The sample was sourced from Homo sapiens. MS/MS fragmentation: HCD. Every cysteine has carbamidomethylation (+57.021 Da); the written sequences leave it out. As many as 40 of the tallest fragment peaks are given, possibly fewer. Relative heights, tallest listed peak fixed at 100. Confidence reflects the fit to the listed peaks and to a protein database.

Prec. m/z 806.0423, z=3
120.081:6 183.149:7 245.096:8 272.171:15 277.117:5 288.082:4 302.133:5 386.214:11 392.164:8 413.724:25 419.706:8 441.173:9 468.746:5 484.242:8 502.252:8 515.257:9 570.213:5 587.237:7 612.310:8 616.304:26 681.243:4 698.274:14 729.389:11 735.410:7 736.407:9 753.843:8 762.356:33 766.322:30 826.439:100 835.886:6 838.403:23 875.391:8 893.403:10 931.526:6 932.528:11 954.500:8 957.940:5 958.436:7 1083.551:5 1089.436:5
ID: LSAETPM[Oxidation]FPGNGDEQPLTENPR, probability 0.99
Mods: oxidation on M7
Calculated monoisotopic mass: 2415.1013 Da
Mass error: +1.6 ppm
Cleavages seen: 11 of 21
Neutral mass: 2415.105 Da
Stretches of unproven order: L1-T5, P6-M7, P9-D13, P21-R22
Explained peaks: 272.171 is y2 | 386.214 is y3 | 515.257 is y4 | 616.304 is y5 | 729.389 is y6 | 826.439 is y7 | 413.724 is y7(2+) | 954.500 is y8 | 1083.551 is y9 | 762.356 is y14(2+) | 835.886 is y15(2+) | 957.940 is y17(2+) | 502.252 is b5 | 893.403 is b8 | 468.746 is y8-H2O(2+) | 753.843 is y14-NH3(2+) | 484.242 is b5-H2O | 875.391 is b8-H2O | 245.096 is int. PM[Oxidation] | 302.133 is int. AET | 392.164 is int. PM[Oxidation]F | 441.173 is int. PGNGD | 570.213 is int. PGNGDE | 120.081 is immonium F | 958.436 is y17(2+)+i